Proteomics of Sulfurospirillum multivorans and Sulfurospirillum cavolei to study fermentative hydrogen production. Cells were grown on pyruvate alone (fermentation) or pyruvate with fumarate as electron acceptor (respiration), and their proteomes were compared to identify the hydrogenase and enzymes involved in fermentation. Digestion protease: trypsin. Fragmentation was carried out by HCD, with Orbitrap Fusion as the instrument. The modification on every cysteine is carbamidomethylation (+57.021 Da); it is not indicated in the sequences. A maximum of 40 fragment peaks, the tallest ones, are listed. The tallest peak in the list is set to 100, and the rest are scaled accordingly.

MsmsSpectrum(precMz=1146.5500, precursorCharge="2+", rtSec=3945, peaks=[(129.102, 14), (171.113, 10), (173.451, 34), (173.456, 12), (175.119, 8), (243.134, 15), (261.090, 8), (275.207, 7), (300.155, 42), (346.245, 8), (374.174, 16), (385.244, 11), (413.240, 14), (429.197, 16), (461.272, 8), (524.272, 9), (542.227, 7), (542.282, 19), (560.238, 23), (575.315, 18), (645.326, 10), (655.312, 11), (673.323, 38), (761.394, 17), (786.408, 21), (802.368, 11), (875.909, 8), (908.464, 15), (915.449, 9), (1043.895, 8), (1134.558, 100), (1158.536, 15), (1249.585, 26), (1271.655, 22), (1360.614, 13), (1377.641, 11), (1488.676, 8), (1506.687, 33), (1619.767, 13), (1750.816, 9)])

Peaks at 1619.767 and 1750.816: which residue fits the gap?
Gap of 131.049 observed, consistent with residue mass 131.040 for methionine (M).

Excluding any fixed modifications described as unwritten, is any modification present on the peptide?
No, nothing to report.

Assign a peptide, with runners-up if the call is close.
{"LGEIEMIEQDPEFWNDAKK": "99%"}

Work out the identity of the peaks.
1134.56 y9
300.16 b3
673.32 b6
1506.69 y12
1249.59 y10
786.41 b7
542.28 b5
575.32 y5
761.39 y6
429.20 int. GEIE
374.17 int. IEM
1158.54 b10
908.46 y7
243.13 int. EI
413.24 b4
129.10 y1-H2O
1360.61 y11-NH3
1619.77 y13
385.24 a4
1377.64 y11
655.31 b6-H2O
645.33 a6
171.11 b2
524.27 b5-H2O
1750.82 y14
915.45 b8
875.91 y14++
1488.68 y12-H2O
461.27 y4
261.09 int. EM
346.25 y3
275.21 y2

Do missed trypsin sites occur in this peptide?
No cut occurred after K18, so the count is 1.

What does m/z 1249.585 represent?
m/z 1249.585 is y10: the last 10 residues (DPEFWNDAKK), charge 1+.